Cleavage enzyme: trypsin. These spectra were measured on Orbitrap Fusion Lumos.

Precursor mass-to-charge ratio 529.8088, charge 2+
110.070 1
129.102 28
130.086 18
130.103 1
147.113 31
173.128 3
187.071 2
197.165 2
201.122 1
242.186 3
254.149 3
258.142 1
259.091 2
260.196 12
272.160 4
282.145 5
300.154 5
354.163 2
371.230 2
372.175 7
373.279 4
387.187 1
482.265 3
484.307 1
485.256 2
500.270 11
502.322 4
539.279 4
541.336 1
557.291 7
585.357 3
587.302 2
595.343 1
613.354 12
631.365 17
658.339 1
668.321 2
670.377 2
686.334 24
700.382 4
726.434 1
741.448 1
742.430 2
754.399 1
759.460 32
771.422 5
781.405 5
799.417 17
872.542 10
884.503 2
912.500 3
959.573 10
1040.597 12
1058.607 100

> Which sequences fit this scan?
[+42.0106]-GSLKEELLK (0.99)

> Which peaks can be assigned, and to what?
129.102 [y1-H2O], 130.086 [y1-NH3], 147.113 [y1], 173.128 [internal SL-CO], 187.071 [b2], 201.122 [internal SL], 242.186 [y2-H2O], 258.142 [internal KE], 259.091 [internal EE], 260.196 [y2], 272.160 [a3], 282.145 [b3-H2O], 300.154 [b3], 354.163 [internal EEL-H2O], 371.230 [y6-H2O^2+], 372.175 [internal EEL], 373.279 [y3], 387.187 [internal KEE], 484.307 [y4-H2O], 485.256 [internal EELL], 500.270 [internal LKEE], 502.322 [y4], 539.279 [b5-H2O], 557.291 [b5], 613.354 [y5-H2O], 631.365 [y5], 658.339 [a6], 668.321 [b6-H2O], 686.334 [b6], 741.448 [y6-H2O], 742.430 [y6-NH3], 759.460 [y6], 771.422 [a7], 781.405 [b7-H2O], 799.417 [b7], 872.542 [y7], 884.503 [a8], 912.500 [b8], 959.573 [y8], 1058.607 [precursor]

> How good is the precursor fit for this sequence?
The m/z calculates to 529.8082, so the error is +1.1 ppm.

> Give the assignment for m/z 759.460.
The ion at m/z 759.460 is y6, corresponding to the last 6 residues (KEELLK), charge 1+.

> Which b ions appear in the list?
b2, b3, b5, b6, b7 and b8.